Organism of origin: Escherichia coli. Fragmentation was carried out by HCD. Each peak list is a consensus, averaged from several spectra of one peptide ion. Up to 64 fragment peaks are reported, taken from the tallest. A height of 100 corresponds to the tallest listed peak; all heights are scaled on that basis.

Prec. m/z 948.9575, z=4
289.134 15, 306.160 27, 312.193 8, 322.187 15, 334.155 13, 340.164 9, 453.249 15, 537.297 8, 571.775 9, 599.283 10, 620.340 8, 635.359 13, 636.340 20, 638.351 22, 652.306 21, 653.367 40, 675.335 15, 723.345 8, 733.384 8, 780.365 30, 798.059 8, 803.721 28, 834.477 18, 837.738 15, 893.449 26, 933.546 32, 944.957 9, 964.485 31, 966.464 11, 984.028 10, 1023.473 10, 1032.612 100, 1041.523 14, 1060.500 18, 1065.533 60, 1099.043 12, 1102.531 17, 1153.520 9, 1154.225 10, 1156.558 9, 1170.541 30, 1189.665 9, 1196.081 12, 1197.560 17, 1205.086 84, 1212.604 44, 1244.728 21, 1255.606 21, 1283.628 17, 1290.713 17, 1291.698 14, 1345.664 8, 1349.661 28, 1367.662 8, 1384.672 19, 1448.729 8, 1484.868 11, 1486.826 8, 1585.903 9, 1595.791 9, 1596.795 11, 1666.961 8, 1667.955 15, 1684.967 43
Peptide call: WFNADKGFGFITPDDGSKDVFVHFTAIQSNEFR - near certain, 99%
Formula: C176H246N44O51; Intensity explained: 49%; Cleavages seen: 18 of 32; Source protein: Cold shock-like protein CspG (cspG, P0A978); Residues: 11-43; Protein's organism: Escherichia coli
Identified fragments:
- a2, 306.160
- ITP internal, 312.193
- y2, 322.187
- b2, 334.155
- y5, 652.306
- y11(2+), 675.335
- y6, 780.365
- y21(3+), 803.721
- y7, 893.449
- y8, 964.485
- b9, 1023.473
- y18(2+), 1041.523
- y9, 1065.533
- y19(2+), 1099.043
- b10-17, 1153.520
- y20(2+), 1156.558
- b10, 1170.541
- y21-18(2+), 1196.081
- y21(2+), 1205.086
- y10, 1212.604
- y22(2+), 1255.606
- b11, 1283.628
- y11, 1349.661
- b12, 1384.672
- y12, 1448.729
- y13, 1595.791
- y13 M+1, 1596.795